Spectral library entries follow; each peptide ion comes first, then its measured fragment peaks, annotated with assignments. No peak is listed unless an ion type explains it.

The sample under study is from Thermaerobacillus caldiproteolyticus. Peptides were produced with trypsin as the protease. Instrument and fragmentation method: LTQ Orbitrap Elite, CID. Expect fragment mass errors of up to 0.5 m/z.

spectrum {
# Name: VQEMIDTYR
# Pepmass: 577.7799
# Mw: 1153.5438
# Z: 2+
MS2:
211.07/7% b2-NH3
228.09/27% b2
338.21/4% y2
357.13/17% b3
358.25/3% b3 isotope
422.26/3% y3-NH3
439.19/6% y3
488.21/11% b4
519.50/10% y8-H2O^2
528.40/15% y8^2
554.26/28% y4
555.44/10% y4 isotope
568.57/28% parent-H2O^2
601.34/5% b5
667.39/25% y5
668.38/7% y5 isotope
716.32/3% b6
798.44/31% y6
799.44/12% y6 isotope
817.47/3% b7
909.45/5% y7-H2O
927.48/100% y7
928.47/35% y7 isotope
1038.46/3% y8-NH3
}
Est. probability: 99%

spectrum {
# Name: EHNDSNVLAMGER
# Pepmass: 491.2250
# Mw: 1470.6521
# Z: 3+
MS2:
175.21/16% y1
338.74/28% y6^2
361.18/61% y3
362.18/17% y3 isotope
398.90/38% b7^2
455.47/91% b8^2
474.15/55% y4-H2O
481.81/30% b9-H2O^2
556.51/75% b10^2
563.22/100% y5
564.21/46% y5 isotope
584.85/9% b11^2
676.37/54% y6
677.41/28% y6 isotope
697.32/10% b6
796.31/30% b7
797.24/18% b7 isotope
}
Est. probability: 98%